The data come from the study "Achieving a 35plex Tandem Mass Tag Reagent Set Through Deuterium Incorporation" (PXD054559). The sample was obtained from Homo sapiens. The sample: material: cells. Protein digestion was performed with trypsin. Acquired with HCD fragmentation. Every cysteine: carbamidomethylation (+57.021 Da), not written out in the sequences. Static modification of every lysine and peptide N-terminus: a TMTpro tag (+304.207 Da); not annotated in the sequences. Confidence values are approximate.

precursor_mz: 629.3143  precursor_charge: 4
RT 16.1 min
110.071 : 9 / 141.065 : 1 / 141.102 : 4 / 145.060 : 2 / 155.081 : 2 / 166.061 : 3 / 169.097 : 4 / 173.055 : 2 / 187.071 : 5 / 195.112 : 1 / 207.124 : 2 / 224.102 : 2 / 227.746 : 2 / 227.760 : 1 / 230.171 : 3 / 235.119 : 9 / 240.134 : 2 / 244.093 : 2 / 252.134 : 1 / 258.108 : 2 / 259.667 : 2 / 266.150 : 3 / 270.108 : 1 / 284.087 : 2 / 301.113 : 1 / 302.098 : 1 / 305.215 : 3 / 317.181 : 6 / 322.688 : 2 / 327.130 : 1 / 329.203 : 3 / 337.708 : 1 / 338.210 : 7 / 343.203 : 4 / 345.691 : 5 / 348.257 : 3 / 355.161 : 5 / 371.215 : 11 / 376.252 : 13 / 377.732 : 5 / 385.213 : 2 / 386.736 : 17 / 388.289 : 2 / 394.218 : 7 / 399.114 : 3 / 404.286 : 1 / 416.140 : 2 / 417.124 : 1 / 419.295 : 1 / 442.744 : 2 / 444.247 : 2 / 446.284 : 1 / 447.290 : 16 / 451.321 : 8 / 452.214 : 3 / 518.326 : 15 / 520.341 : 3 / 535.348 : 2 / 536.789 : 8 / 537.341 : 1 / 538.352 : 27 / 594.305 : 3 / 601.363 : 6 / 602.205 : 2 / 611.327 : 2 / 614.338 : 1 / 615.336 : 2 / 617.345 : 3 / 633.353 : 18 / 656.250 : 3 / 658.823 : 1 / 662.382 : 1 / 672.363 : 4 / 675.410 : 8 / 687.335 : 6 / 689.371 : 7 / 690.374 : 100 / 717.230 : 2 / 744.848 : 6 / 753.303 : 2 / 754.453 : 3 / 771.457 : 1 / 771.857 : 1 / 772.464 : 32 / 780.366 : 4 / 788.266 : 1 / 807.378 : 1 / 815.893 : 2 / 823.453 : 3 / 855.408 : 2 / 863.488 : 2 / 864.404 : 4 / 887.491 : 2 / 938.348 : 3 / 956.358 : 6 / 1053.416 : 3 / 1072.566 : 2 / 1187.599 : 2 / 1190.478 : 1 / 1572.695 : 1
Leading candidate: AAADGPPAADGEDGQDPHSK
ID confidence: 0.99
Mods: only the fixed ones; Molecular formula: C93[13C]14H166N26[15N]4O39; Calculated mass: 2513.2280 Da; Explained intensity: 78%; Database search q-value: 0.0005; Protein match: Thioredoxin domain-containing protein 5 (TXNDC5, Q8NBS9); Cleavage: one end was not made by the enzyme; Stretches of unproven order: G14-Q15
Peak assignments:
- y1, 451.32
- y2, 538.35
- y3, 675.41
- y3++, 338.21
- y4, 772.46
- y4++, 386.74
- y5, 887.49
- y5++, 444.25
- y7, 1072.57
- y7++, 536.79
- y8, 1187.60
- y8++, 594.31
- y9++, 658.82
- y10++, 687.34
- y11++, 744.85
- y12++, 780.37
- y13++, 815.89
- y14++, 864.40
- b1, 376.25
- b2, 447.29
- b3, 518.33
- b4, 633.35
- b5, 690.37
- y2-H2O, 520.34
- y3-H2O++, 329.20
- y4-H2O, 754.45
- y4-H2O++, 377.73
- y12-NH3++, 771.86
- y13-NH3++, 807.38
- y14-H2O++, 855.41
- b4-H2O, 615.34
- b5-H2O, 672.36
- a1, 348.26
- a2, 419.30
- a5, 662.38
- int(PA-CO), 141.10
- int(DG-CO), 145.06
- int(GP), 155.08
- int(PA), 169.10
- int(DG), 173.06
- int(AD), 187.07
- int(PP), 195.11
- int(PH-CO), 207.12
- int(PH), 235.12
- int(PAA), 240.13
- int(QD), 244.09
- int(GPP), 252.13
- int(AAD), 258.11
- int(PPA), 266.15
- int(DGP), 270.11
- int(DGE-H2O), 284.09
- int(DGQ), 301.11
- int(DGE), 302.10
- int(PAAD), 355.16
- int(DGQD), 416.14
- int(DGED), 417.12
- int(PPAAD), 452.21
- immonium H, 110.07
- whole tag, 305.22